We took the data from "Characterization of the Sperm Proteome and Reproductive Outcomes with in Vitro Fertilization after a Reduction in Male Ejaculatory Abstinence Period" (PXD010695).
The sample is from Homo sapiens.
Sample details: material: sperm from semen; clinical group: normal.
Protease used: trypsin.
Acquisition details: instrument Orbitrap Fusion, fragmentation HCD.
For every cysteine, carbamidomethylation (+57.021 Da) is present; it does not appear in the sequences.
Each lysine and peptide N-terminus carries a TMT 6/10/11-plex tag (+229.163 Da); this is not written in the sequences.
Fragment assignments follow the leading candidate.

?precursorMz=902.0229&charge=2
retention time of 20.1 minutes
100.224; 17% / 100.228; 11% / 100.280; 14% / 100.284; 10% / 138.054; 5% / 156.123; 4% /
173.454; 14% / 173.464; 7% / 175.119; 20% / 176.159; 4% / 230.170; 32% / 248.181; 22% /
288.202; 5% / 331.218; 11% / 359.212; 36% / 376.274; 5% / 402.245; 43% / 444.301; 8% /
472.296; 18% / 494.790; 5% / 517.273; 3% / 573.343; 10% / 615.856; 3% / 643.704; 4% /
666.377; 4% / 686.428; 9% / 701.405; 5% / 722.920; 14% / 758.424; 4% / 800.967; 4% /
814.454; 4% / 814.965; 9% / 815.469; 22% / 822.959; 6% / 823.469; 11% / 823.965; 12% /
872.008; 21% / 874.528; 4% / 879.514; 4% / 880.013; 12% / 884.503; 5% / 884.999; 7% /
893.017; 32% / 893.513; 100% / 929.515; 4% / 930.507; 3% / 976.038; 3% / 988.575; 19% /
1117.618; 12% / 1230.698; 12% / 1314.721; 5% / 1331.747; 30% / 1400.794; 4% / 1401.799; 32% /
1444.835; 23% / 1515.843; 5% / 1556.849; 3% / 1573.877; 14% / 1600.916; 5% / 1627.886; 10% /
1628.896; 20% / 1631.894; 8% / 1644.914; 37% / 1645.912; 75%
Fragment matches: 175.119 [y1], 288.202 [y2], 402.245 [y3], 517.273 [y4], 874.528 [y5], 988.575 [y6], 494.790 [y6++], 1117.618 [y7], 1230.698 [y8], 615.856 [y8++], 1331.747 [y9], 666.377 [y9++], 1444.835 [y10], 722.920 [y10++], 359.212 [b1], 472.296 [b2], 573.343 [b3], 686.428 [b4], 815.469 [b5], 929.515 [b6], 1401.799 [b8], 701.405 [b8++], 1515.843 [b9], 758.424 [b9++], 814.965 [b10++], 1314.721 [y9-NH3], 331.218 [a1], 444.301 [a2], 893.017 [prec-H2O++], 893.513 [prec-NH3++], 230.170 [whole tag]
What it could be:
  EITLENKDNIR, 0.99
Modifications: only the fixed ones; Molecular formula: C72[13C]8H137N19[15N]2O25; Mass error: +0.5 ppm; Intensity explained: 58%; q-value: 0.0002; Protein match: Ubiquitin-like-conjugating enzyme ATG3 (ATG3, Q9NT62); Precursor neutral mass: 1802.031 Da; Residues the ladder does not order: none